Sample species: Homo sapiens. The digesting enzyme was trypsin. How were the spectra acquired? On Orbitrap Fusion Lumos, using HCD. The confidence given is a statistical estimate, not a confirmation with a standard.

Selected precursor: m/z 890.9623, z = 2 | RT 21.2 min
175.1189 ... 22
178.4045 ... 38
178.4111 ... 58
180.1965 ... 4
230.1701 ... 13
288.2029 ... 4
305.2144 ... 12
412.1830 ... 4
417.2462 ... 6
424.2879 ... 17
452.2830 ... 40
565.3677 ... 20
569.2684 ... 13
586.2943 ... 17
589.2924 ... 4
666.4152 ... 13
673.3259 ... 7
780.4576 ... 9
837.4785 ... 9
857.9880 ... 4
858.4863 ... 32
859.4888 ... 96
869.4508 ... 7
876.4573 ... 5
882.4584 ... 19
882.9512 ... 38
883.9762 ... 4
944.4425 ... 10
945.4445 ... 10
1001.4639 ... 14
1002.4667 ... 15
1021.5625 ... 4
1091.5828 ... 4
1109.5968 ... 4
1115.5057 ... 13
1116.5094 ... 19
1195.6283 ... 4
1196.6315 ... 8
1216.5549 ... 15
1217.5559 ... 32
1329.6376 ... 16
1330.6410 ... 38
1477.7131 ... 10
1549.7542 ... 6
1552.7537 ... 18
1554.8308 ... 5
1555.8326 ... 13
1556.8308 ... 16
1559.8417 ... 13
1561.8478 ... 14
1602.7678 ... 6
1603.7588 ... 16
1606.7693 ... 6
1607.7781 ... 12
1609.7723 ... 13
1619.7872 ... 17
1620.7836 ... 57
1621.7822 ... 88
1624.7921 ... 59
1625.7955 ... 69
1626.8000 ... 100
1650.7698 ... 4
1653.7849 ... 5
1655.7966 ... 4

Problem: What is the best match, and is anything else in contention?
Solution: {"[+304.2071]-FLTNGPSSSPGQER": "secure, 99%"}

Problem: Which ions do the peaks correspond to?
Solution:
ion	m/z
b(1)	452.28
y(1)	175.12
b(2)	565.37
a(1)	424.29
y(5)	586.29
y(13)	1329.64
y(12)	1216.55
y(10) 13C	1002.47
y(10)	1001.46
y(11)	1115.51
b(3)	666.42
y(5)-NH3	569.27
tag ion	305.21
y(9) 13C	945.44
y(9)	944.44
b(5)	837.48
b(4)	780.46
y(6)	673.33
b(7)	1021.56
b(9)	1195.63
PGQE internal	412.18

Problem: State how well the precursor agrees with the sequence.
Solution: Expected m/z 890.9611; deviation +1.4 ppm.

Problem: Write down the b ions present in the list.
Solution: b1, b2, b3, b4, b5, b7 and b9.